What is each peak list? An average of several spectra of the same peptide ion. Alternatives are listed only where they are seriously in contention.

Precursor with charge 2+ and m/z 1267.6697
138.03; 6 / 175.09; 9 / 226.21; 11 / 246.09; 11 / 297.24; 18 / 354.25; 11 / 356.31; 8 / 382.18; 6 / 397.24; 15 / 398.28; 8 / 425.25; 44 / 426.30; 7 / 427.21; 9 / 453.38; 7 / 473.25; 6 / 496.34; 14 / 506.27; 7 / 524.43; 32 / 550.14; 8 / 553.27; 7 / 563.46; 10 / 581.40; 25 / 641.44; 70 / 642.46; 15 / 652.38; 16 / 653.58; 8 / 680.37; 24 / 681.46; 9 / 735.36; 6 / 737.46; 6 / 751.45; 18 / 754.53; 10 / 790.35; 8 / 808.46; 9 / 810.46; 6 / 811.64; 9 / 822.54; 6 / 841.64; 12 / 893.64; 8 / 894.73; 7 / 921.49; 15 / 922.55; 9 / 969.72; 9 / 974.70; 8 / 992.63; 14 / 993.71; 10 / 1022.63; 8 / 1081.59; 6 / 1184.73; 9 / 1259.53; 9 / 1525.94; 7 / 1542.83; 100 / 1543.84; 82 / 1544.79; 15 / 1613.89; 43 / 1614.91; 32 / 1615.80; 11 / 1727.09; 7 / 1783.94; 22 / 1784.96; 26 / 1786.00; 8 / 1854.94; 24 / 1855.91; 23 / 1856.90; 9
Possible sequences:
1. PAGAGAVGVAGLAPSSSSQQSLPAQVAR | 99%
Modifications: none
Chemical formula: C107H180N34O37
Calculated monoisotopic mass: 2533.3249 Da
Bond coverage: 19 of 27
Stretches of unproven order: P1-G3, P14-S17, S18-Q19, P23-A24, Q25-V26
Fragment ions: 175.09 y1, 246.09 y2, 473.25 y4, 641.44 y6, 754.53 y7, 841.64 y8, 969.72 y9, 1184.73 y11, 1542.83 y15, 1613.89 y16, 1727.09 y17, 1783.94 y18, 1854.94 y19, 226.21 b3, 297.24 b4, 354.25 b5, 425.25 b6, 524.43 b7, 581.40 b8, 680.37 b9, 751.45 b10, 808.46 b11, 921.49 b12, 992.63 b13, 737.46 y7-NH3, 1525.94 y15-NH3, 506.27 b7-H2O, 563.46 b8-H2O, 790.35 b11-H2O, 974.70 b13-H2O, 397.24 a6, 496.34 a7, 553.27 a8, 652.38 a9, 893.64 a12, 1259.53 precursor-NH3++, 426.30 b6 isotope, 642.46 y6 isotope, 681.46 b9 isotope, 922.55 b12 isotope, 993.71 b13 isotope, 1543.84 y15 isotope, 1614.91 y16 isotope, 1784.96 y18 isotope, 1855.91 y19 isotope

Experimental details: Organism: Zea mays. These are HCD spectra. MS2 resolution: low (0.5 m/z tolerance).